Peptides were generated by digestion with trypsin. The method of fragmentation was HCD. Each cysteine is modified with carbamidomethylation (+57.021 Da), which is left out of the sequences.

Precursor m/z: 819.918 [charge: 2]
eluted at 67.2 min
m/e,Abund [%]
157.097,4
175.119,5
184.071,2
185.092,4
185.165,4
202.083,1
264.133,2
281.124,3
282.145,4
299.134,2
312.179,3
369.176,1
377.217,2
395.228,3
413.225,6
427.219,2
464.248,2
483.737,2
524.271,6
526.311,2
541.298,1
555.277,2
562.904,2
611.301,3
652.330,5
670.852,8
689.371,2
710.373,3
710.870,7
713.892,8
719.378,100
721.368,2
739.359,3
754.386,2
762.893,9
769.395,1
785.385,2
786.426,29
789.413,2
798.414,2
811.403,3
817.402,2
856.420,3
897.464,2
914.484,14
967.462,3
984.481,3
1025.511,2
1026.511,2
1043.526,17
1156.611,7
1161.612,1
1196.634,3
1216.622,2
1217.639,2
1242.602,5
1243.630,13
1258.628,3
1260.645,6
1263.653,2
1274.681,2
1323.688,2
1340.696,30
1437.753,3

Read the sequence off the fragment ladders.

Precursor: m/z 819.918; charge: 2+; neutral mass: 1637.821 Da.

y ions read from the C-terminal end; the starting point is water plus a proton (19.018):
y1 175.119: +156.101 = R
y2 312.179: +137.060 = H
y3 413.225: +101.046 = T
y4 526.311: +113.086 = L/I
y5 689.371: +163.060 = Y
y6 786.426: +97.055 = P
y7 914.484: +128.058 = Q
y8 1043.526: +129.042 = E
y9 1156.611: +113.085 = L/I
y11 1340.696: +184.085 = tentatively P + S, order unknown
y12 1437.753: +97.057 = P
Spacing between the final y ion and MH+: 201.08 = tentatively N + S, order unknown

b series, reading in from the N-terminus, initial value a proton (1.007):
b2 202.083: +201.076 = tentatively N + S, order unknown
b3 299.134: +97.051 = P

These singly charged ions give only part of the sequence: <201.076>P<184.085>LEQPYLTHR. L = Leu or Ile.

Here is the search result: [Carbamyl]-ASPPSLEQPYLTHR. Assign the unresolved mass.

201.076 = [Carbamyl]-AS (calculated 201.075)
184.085 = PS (calculated 184.085)
Whole peptide: calculated 1637.816 Da, measured 1637.821.

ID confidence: 0.99
Peaks accounted for: 157.097 -> SP-CO internal; 175.119 -> y1; 184.071 -> b2-H2O; 185.092 -> SP internal; 202.083 -> b2; 264.133 -> SPP-H2O internal; 281.124 -> b3-H2O; 282.145 -> SPP internal; 299.134 -> b3; 312.179 -> y2; 369.176 -> SPPS internal; 395.228 -> PPSL internal; 413.225 -> y3; 427.219 -> PSLE internal; 524.271 -> PPSLE internal; 526.311 -> y4; 555.277 -> PSLEQ internal; 652.330 -> PPSLEQ internal; 670.852 -> y11^2; 689.371 -> y5; 710.373 -> y12-H2O^2; 710.870 -> y12-NH3^2; 719.378 -> y12^2; 754.386 -> y13-NH3^2; 762.893 -> y13^2; 769.395 -> y6-NH3; 786.426 -> y6; 811.403 -> precursor-NH3^2; 897.464 -> y7-NH3; 914.484 -> y7; 1025.511 -> y8-H2O; 1026.511 -> y8-H2O isotope; 1043.526 -> y8; 1156.611 -> y9; 1340.696 -> y11; 1437.753 -> y12